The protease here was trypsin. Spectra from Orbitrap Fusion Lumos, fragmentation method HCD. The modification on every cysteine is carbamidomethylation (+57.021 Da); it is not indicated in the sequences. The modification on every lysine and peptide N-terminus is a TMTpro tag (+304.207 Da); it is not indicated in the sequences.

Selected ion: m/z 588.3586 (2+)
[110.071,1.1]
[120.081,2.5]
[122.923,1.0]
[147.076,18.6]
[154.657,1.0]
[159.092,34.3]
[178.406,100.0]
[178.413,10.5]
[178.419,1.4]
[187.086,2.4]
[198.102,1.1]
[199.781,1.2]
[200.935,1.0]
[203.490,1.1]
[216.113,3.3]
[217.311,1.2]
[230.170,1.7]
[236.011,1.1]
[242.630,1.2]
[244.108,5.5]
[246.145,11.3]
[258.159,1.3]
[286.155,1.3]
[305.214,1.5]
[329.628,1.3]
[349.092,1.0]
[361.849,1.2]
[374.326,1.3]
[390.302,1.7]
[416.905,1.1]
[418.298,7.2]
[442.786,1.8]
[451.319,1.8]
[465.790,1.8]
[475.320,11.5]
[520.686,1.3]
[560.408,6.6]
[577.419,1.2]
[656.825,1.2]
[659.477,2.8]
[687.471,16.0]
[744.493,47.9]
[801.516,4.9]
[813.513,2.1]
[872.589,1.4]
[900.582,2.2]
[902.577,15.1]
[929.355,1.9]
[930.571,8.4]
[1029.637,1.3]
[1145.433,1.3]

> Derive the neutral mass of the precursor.
1174.703 Da, found by subtracting 1.00728 from the m/z and multiplying the difference by 2.

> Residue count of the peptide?
Length: 8 residues.

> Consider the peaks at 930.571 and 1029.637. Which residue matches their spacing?
The gap equals 99.066 and corresponds to valine (V), which has a residue mass of 99.068.

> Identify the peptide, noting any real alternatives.
LGLVGWVQ
How sure: very high, 99%
Alternatives: none found

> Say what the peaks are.
744.493 [b5] | 159.092 [Imm-W] | 147.076 [y1] | 687.471 [b4] | 902.577 [a6] | 475.320 [b2] | 246.145 [y2] | 930.571 [b6] | 418.298 [b1] | 560.408 [a3] | 244.108 [int. GW] | 216.113 [int. GW-CO] | 659.477 [a4] | 390.302 [a1] | 305.214 [tag ion] | 1029.637 [b7] | 258.159 [int. WV-CO] | 286.155 [int. WV]

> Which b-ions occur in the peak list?
b1, b2, b4, b5, b6 and b7.